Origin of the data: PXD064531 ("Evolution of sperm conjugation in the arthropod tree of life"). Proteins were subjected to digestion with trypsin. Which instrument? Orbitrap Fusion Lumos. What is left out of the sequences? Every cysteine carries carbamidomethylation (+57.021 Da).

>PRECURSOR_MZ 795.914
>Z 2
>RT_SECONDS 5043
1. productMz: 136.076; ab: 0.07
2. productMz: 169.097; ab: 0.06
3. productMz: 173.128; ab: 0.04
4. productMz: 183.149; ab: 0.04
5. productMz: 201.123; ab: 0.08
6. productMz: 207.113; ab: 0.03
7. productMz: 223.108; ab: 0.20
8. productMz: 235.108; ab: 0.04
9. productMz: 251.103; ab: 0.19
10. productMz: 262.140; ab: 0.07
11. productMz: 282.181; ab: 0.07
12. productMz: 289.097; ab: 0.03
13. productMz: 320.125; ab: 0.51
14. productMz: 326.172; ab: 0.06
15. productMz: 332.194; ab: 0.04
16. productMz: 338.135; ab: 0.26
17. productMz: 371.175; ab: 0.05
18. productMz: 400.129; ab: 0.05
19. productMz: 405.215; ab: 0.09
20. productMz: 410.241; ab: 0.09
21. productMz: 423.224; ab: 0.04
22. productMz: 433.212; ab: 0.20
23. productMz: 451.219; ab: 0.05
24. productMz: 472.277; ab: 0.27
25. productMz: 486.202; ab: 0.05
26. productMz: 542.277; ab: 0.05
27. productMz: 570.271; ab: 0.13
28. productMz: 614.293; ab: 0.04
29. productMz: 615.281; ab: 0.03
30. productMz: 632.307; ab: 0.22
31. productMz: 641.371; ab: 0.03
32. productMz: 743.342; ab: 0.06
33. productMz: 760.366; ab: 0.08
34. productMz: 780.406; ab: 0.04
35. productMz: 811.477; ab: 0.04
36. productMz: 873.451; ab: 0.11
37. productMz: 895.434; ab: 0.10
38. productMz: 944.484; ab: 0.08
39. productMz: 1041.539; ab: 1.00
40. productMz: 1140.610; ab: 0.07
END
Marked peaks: 136.076 [imm(Y)], 169.097 [PA internal], 173.128 [SL-CO internal], 201.123 [SL internal], 223.108 [a2], 251.103 [b2], 262.140 [y2], 282.181 [PAL internal], 289.097 [QC internal], 320.125 [b3-H2O], 326.172 [PID internal], 338.135 [b3], 371.175 [CPI internal], 410.241 [PALQ internal], 423.224 [a4], 433.212 [b4-H2O], 451.219 [b4], 472.277 [y4], 486.202 [CPID internal], 570.271 [PALQC internal], 614.293 [y5-H2O], 615.281 [y5-NH3], 632.307 [y5], 743.342 [y6-NH3], 760.366 [y6], 873.451 [y7], 944.484 [y8], 1041.539 [y9], 1140.610 [y10]
Matches:
* SYSLVPALQCPIDK [very high, 99%]
PTMs: only the fixed ones
Theoretical neutral mass: 1589.8123 Da
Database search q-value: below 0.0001
Source protein: phosphoglucomutase (alpha-D-glucose-1,6-bisphosphate-dependent) (g.40276, A0A1B6GLN0)
Precursor neutral mass: 1589.813 Da
Order not fixed by the main ion series: S1-Y2, P11-I12, D13-K14